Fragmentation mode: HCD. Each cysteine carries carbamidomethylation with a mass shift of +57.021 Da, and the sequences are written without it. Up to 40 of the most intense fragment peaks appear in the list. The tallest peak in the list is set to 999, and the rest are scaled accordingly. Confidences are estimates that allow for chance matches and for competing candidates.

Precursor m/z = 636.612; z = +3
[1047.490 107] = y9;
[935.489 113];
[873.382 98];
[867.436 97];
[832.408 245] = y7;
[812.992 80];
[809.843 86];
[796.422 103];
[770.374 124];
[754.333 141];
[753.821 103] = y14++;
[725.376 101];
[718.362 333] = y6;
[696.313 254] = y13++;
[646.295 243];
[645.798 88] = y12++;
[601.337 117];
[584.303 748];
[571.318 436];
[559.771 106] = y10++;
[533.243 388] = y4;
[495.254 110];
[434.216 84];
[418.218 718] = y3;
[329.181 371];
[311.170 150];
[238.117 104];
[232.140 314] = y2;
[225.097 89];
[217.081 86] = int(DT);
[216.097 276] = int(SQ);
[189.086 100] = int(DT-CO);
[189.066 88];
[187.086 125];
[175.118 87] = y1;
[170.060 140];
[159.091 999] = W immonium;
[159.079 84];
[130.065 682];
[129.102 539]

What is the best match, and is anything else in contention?
WSQDTGDANTNGKDWGR
Reliability: secure
Other candidates: none found

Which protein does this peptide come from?
Protein LYRIC (MTDH, Q86UE4), residues 322 to 338.

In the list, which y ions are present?
y1, y2, y3, y4, y6, y7, y9, y10, y12, y13 and y14.

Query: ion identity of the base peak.
m/z 159.091 is assigned as W immonium, that is, the immonium ion of tryptophan.

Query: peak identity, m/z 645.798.
Assignment for m/z 645.798: y12++, i.e. the last 12 residues (GDANTNGKDWGR), charge 2+.